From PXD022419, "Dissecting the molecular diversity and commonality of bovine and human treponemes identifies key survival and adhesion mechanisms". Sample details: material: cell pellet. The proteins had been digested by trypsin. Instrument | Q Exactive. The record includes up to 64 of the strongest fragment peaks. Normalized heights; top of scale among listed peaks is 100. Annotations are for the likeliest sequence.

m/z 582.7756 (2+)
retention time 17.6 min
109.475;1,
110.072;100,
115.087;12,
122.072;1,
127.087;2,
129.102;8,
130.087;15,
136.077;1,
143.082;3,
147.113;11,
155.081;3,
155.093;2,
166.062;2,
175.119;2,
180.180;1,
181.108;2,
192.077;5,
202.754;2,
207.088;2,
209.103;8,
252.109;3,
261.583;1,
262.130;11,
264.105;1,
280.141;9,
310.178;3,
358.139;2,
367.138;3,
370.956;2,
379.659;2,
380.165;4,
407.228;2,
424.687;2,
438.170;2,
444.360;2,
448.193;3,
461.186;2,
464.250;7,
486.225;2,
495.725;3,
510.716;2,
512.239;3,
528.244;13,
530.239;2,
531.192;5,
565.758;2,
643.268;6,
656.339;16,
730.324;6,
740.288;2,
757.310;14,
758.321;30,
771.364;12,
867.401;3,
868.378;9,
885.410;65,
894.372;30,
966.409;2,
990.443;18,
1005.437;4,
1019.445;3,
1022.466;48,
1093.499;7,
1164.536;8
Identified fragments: 110.072 -> imm. H, 115.087 -> a2, 127.087 -> internal GP-CO, 129.102 -> y1-H2O, 130.087 -> y1-NH3, 136.077 -> imm. Y, 143.082 -> b2, 147.113 -> y1, 155.081 -> internal GP, 181.108 -> internal AH-CO, 209.103 -> internal AH, 252.109 -> internal HN, 262.130 -> b3-H2O, 280.141 -> b3, 310.178 -> y2, 379.659 -> b8++, 407.228 -> y3, 464.250 -> y4, 531.192 -> b5, 730.324 -> a8, 758.321 -> b8, 771.364 -> y7, 867.401 -> y8-H2O, 868.378 -> y8-NH3, 885.410 -> y8, 1005.437 -> y9-NH3, 1022.466 -> y9, 1093.499 -> y10, 1164.536 -> prec
Match: AAHNDAVGPYK + a sodium ion in place of a proton (+21.982 Da) (site open) (strong)